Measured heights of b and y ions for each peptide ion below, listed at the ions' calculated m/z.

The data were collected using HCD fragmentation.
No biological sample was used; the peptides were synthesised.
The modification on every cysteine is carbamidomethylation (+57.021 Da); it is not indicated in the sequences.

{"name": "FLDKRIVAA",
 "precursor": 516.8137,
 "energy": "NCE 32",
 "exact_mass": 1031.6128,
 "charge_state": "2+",
 "mz_values": [161.092, 260.160, 261.160, 329.224, 330.695, 373.245, 376.187, 386.737, 387.237, 436.771, 443.279, 472.290, 529.346, 657.441, 660.383, 772.468, 773.467, 872.535, 885.552, 943.572],
 "intensity_values": [11, 2, 17, 10, 4, 7, 5, 16, 7, 14, 25, 7, 7, 34, 5, 100, 32, 9, 14, 3],
 "ion": ["y2", "y3", "b2", "y6++", "b5++", "y4", "b3", "y7++", "b6++", "b7++", "y8++", "b8++", "y5", "y6", "b5", "y7", "b6", "b7", "y8", "b8"]}

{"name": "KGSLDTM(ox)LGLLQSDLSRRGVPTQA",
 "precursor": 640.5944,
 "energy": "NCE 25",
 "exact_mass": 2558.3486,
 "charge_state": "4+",
 "mz_values": [218.114, 375.179, 386.240, 416.214, 431.721, 460.231, 501.267, 509.946, 516.773, 542.815, 573.315, 600.328, 602.314, 611.324, 643.844, 653.354, 707.873, 715.388, 725.379, 738.374, 749.350, 764.416, 781.421, 794.916, 820.958, 824.108, 849.468, 862.434, 906.010, 919.455, 1032.539],
 "intensity_values": [5, 25, 2, 4, 8, 41, 11, 4, 15, 5, 12, 3, 17, 7, 24, 3, 82, 8, 3, 4, 54, 90, 50, 4, 44, 46, 100, 7, 34, 28, 20],
 "ion": ["y2", "b7++", "b4", "y4", "b8++", "b9++", "b5", "y14+++", "b10++", "y10++", "b11++", "y11++", "b6", "b17+++", "y12++", "y18+++", "y13++", "b20+++", "y20+++", "b14++", "b7", "y14++", "b22+++", "b15++", "y15++", "b23+++", "y16++", "b8", "y17++", "b9", "b10"]}

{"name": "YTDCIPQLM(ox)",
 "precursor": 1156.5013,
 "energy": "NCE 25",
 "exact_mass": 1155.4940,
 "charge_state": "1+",
 "mz_values": [166.053, 265.118, 279.137, 380.145, 407.196, 504.249, 540.176, 617.333, 653.260, 750.313, 777.363, 878.371, 892.390, 991.455, 993.438],
 "intensity_values": [1, 1, 5, 1, 1, 100, 2, 2, 4, 1, 1, 3, 1, 5, 1],
 "ion": ["y1", "b2", "y2", "b3", "y3", "y4", "b4", "y5", "b5", "b6", "y6", "b7", "y7", "b8", "y8"]}

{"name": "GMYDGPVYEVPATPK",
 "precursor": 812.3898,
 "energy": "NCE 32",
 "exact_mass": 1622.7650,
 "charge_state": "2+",
 "mz_values": [147.113, 189.069, 244.166, 345.213, 352.133, 416.250, 467.159, 513.303, 524.181, 550.803, 579.314, 612.372, 720.302, 741.414, 904.477, 1003.546, 1012.408, 1100.599, 1157.620, 1272.647, 1435.710],
 "intensity_values": [6, 15, 55, 10, 5, 3, 3, 100, 3, 15, 2, 25, 3, 28, 62, 11, 3, 36, 33, 24, 6],
 "ion": ["y1", "b2", "y2", "y3", "b3", "y4", "b4", "y5", "b5", "y10++", "y11++", "y6", "b7", "y7", "y8", "y9", "b9", "y10", "y11", "y12", "y13"]}